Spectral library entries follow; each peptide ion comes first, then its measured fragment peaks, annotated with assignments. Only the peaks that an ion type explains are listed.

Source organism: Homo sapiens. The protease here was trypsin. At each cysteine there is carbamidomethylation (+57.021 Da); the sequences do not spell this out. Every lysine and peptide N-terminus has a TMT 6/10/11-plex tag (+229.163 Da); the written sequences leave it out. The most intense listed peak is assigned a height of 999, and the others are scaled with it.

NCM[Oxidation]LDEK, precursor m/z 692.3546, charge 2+
m/z = 230.170 height = 999 assignment = whole tag
m/z = 316.217 height = 46 assignment = a1
m/z = 344.213 height = 225 assignment = b1
m/z = 376.276 height = 226 assignment = y1
m/z = 476.250 height = 127 assignment = a2
m/z = 487.304 height = 37 assignment = y2-H2O
m/z = 504.245 height = 200 assignment = b2
m/z = 505.318 height = 532 assignment = y2
m/z = 587.283 height = 140 assignment = b3-CH4SO
m/z = 620.346 height = 138 assignment = y3
m/z = 660.354 height = 480 assignment = prec-CH4SO^2+
m/z = 700.369 height = 70 assignment = b4-CH4SO
m/z = 815.392 height = 464 assignment = b5-CH4SO
m/z = 816.466 height = 56 assignment = y5-CH4SO
m/z = 976.495 height = 56 assignment = y6-CH4SO
Confidence in the match: very high, 99%